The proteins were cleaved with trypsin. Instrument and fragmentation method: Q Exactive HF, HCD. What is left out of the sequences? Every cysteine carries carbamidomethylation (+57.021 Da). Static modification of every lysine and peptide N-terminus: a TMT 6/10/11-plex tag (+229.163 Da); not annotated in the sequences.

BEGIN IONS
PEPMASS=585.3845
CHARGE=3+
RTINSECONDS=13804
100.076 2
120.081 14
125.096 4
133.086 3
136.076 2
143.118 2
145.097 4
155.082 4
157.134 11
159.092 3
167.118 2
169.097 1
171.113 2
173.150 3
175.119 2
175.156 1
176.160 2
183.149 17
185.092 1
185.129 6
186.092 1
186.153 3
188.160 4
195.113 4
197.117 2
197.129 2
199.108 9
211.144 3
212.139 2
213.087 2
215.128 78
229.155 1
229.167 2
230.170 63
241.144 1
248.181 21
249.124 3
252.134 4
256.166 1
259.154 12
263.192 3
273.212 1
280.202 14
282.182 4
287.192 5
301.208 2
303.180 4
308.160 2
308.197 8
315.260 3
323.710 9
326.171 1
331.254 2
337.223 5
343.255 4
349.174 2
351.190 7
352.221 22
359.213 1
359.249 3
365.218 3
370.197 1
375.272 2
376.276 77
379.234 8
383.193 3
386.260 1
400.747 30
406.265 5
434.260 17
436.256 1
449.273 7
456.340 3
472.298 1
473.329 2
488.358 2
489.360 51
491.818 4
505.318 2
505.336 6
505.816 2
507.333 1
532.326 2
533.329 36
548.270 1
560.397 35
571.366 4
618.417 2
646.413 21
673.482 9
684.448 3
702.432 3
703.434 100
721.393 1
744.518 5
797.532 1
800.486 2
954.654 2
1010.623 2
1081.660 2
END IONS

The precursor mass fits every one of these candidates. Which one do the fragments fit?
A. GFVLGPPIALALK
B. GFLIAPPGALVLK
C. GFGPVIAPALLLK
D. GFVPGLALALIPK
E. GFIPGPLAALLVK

(A)

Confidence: confident, 99%
Fragment ions: b5 = 703.434, y1 = 376.276, whole tag = 230.170, y2 = 489.360, b3 = 533.329, y3 = 560.397, b4 = 646.413, int PI-CO = 183.149, b2 = 434.260, immonium F = 120.081, int IA-CO = 157.134, y4 = 673.482, int PPIA = 379.234, int PPI = 308.197, int IA = 185.129, a3 = 505.336, a2 = 406.265, b1 = 287.192, y5 = 744.518, int GP = 155.082, int PIA = 282.182, int GPP = 252.134, int PP = 195.113, int PI = 211.144, int LGPP = 365.218, y1-NH3 = 359.249, b9 = 1081.660, int PP-CO = 167.118, a4 = 618.417, int LG = 171.113, y7 = 954.654, int LG-CO = 143.118, b8 = 1010.623, b6 = 800.486, int ALA = 256.166